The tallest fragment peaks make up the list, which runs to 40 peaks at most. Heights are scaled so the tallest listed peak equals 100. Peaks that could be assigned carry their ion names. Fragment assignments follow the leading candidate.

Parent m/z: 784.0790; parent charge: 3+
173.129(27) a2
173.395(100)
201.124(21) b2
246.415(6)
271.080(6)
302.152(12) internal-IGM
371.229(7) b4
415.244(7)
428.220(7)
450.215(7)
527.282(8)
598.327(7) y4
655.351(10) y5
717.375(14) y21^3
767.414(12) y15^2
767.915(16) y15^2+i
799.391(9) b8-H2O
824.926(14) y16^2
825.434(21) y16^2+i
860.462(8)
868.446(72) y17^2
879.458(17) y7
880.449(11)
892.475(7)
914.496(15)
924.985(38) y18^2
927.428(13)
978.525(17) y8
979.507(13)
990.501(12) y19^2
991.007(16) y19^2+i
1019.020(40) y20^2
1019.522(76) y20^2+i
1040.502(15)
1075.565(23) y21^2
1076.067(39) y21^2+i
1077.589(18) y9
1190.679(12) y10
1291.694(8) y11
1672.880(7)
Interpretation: TVIGMLSDGGGATLVVSHGYFLR
Confidence in the match: near certain
Lower-ranked matches: none
Modified residues: none
Theoretical neutral mass: 2349.2151 Da
Mass error: +0.0 ppm
Share of listed intensity explained: 71%
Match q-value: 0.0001
Source protein: Alpha-ribazole phosphatase (cobC, A0A0D8FUD8)
Protein's organism: Ferrimicrobium acidiphilum

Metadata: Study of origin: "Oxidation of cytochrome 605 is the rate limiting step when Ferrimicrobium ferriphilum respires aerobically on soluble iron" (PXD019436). The sample is from Ferrimicrobium acidiphilum DSM 19497. Recorded for this sample: run type: fraction series; strain: DSM 19497; material: cells; fraction: basic reverse phase fraction 04. Protease: trypsin. Spectra were acquired by HCD fragmentation; the instrument was Orbitrap Fusion.